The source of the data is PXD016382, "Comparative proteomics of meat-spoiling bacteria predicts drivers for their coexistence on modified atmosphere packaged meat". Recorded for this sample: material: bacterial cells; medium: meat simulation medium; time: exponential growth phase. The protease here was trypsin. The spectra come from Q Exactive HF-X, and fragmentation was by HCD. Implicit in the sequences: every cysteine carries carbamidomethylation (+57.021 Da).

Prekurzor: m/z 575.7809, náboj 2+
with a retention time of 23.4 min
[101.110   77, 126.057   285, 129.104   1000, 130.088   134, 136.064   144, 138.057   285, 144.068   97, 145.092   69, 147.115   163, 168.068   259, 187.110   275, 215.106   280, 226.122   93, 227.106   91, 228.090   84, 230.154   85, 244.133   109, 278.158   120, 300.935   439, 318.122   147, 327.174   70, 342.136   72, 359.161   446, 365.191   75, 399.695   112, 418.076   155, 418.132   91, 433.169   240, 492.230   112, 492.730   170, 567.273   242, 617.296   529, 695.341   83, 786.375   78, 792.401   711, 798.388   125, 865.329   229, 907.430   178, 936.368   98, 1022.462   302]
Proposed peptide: KDDPTGATSMK - 99%
Elemental formula: C46H79N13O19S
Theoretical neutral mass: 1149.5336 Da
Error: +11.9 ppm
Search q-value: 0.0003
From protein: Dihydroorotate dehydrogenase B (NAD(+)), electron transfer subunit (pyrK, A0AAW9K6H8)
Protein positions: 234-244
Matched peaks:
[101.110   77 a1, 126.057   285 ?, 129.104   1000 y1-18, 130.088   134 y1-17, 136.064   144 ?, 138.057   285 ?, 144.068   97 ?, 145.092   69 ?, 147.115   163 y1, 168.068   259 ?, 187.110   275 ?, 215.106   280 ?, 226.122   93 b2-18, 227.106   91 b2-17, 228.090   84 ?, 230.154   85 ?, 244.133   109 b2, 278.158   120 y2, 300.935   439 ?, 318.122   147 ?, 327.174   70 PTGA internal, 342.136   72 b3-17, 359.161   446 b3, 365.191   75 y3, 399.695   112 ?, 418.076   155 ?, 418.132   91 ?, 433.169   240 ?, 492.230   112 ?, 492.730   170 ?, 567.273   242 p-17^2, 617.296   529 ?, 695.341   83 ?, 786.375   78 b8, 792.401   711 y8, 798.388   125 ?, 865.329   229 ?, 907.430   178 y9, 936.368   98 ?, 1022.462   302 y10]